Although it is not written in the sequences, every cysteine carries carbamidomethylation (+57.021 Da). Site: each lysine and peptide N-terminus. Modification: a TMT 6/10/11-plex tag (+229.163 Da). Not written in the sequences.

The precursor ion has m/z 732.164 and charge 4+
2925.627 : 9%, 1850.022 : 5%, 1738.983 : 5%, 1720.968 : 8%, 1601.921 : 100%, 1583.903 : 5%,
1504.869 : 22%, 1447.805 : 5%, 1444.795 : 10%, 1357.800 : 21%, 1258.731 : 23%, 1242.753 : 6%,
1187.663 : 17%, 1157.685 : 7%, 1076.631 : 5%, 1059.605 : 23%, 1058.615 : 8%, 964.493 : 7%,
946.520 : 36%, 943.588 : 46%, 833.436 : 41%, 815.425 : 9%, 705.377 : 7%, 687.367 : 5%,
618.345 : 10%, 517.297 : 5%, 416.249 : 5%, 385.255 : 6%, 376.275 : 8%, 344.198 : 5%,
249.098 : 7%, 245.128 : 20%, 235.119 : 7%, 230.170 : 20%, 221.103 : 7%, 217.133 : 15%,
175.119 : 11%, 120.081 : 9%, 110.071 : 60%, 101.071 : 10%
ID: WTTSQLLQHPFVTVDSNKPIR (99%)
Modifications: only the fixed ones | Molecular formula: C128[13C]8H215N33[15N]2O36 | Calculated mass: 2924.6278 Da | Intensity explained: 91% | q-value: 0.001 | Source protein: STE20-like serine/threonine-protein kinase (SLK, Q9H2G2) | Location: 281-301 | Taxon: Homo sapiens
Matched peaks:
m/z 101.071: immonium Q
m/z 110.071: immonium H
m/z 120.081: immonium F
m/z 175.119: y1
m/z 217.133: internal-PF-CO
m/z 230.170: whole tag
m/z 235.119: internal-HP
m/z 245.128: internal-PF
m/z 344.198: internal-PFV
m/z 385.255: y3
m/z 416.249: b1
m/z 517.297: b2
m/z 618.345: b3
m/z 687.367: b4-H2O
m/z 705.377: b4
m/z 815.425: b5-H2O
m/z 833.436: b5
m/z 943.588: y6
m/z 946.520: b6
m/z 1058.615: y7
m/z 1059.605: b7
m/z 1157.685: y8
m/z 1187.663: b8
m/z 1258.731: y9
m/z 1357.800: y10
m/z 1504.869: y11
m/z 1583.903: y12-H2O
m/z 1601.921: y12
m/z 1720.968: y13-H2O
m/z 1738.983: y13
m/z 1850.022: b14-H2O
m/z 2925.627: p

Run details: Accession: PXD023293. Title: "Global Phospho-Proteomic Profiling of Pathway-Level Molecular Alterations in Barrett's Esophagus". The sample was prepared from Homo sapiens. Sample details: material: esophageal biopsy; multiplexed: Barrett's esophagus, paired adjacent normal and non-Barrett's control biopsies. Digestion of the proteins employed trypsin. MS instrument: Q Exactive HF-X. Charge deconvolution was applied to those fragments whose charge was readable.